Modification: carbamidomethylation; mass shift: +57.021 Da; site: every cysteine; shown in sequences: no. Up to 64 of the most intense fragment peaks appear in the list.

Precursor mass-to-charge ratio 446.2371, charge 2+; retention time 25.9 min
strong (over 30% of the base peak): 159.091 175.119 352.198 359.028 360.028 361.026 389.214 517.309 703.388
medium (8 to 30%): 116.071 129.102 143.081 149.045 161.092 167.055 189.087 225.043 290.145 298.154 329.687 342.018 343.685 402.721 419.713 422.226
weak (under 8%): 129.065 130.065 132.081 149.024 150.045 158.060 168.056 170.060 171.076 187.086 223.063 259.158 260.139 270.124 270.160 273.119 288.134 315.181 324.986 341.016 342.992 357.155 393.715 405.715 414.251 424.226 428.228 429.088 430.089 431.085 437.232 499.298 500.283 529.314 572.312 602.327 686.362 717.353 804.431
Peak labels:
- y1 +R, 175.119
- y2 +D, 290.145
- y3 +V, 389.214
- y4 +K, 517.309
- y4^2+, 259.158
- y5 +W, 703.388
- y5^2+, 352.198
- y6 +T, 804.431
- y6^2+, 402.721
- b2 +ST, 189.087
- b5 +WKV, 602.327
- b6 +D, 717.353
- y2-NH3, 273.119
- y4-H2O, 499.298
- y4-NH3, 500.283
- y5-NH3, 686.362
- y5-NH3^2+, 343.685
- y6-H2O^2+, 393.715
- b2-H2O, 171.076
- b3-H2O, 357.155
- a2, 161.092
- precursor-H2O^2+, 437.232
- TW-CO internal, 260.139
- TW-H2O internal, 270.124
- TW internal, 288.134
- WK internal, 315.181
- WKV internal, 414.251
- Imm-W, 159.091
Best candidate: STWKVDR
Posterior probability: 99%
Mods: none | Formula: C39H62N12O12 | Precursor mass error: -1.5 ppm | Intensity explained: 50% | Protein: Fatty acid-binding protein, intestinal (FABP2, P12104) | Precursor neutral mass: 890.460 Da | Order not shown by the fragments: none

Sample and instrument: This one is from Homo sapiens. The peptide ions were fragmented by HCD.